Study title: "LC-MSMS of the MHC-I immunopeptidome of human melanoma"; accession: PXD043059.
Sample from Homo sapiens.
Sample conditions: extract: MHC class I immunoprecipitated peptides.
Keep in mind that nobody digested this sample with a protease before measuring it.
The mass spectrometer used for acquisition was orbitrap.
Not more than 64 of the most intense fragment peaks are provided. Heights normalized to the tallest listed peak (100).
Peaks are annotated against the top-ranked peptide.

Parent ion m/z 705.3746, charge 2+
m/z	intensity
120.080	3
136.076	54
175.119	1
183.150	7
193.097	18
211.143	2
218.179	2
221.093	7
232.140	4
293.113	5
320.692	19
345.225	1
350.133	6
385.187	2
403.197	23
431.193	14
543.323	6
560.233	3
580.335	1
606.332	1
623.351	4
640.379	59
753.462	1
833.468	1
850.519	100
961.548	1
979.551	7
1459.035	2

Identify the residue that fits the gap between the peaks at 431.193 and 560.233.
The gap equals 129.040 and corresponds to glutamate (E), which has a residue mass of 129.043.

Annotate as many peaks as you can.
y1 (175.119), y2 (232.140), y3 (345.225), y5 (543.323), y6 (640.379), y6++ (320.692), y7 (753.462), y8 (850.519), y9 (979.551), b4 (431.193), b5 (560.233), y6-NH3 (623.351), y9-H2O (961.548), b2-H2O (193.097), a4 (403.197), PL-CO internal (183.150), PL internal (211.143), GY internal (221.093), YE internal (293.113), GYE internal (350.133), immonium Y (136.076)

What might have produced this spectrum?
(pyro)-QVGYEPLPPTIGR, very strong

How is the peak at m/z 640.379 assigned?
The identity of the m/z 640.379 peak is y6: the last 6 residues (PPTIGR), charge 1+.

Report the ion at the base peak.
m/z 850.519, ion y8, the last 8 residues (PLPPTIGR), charge 1+.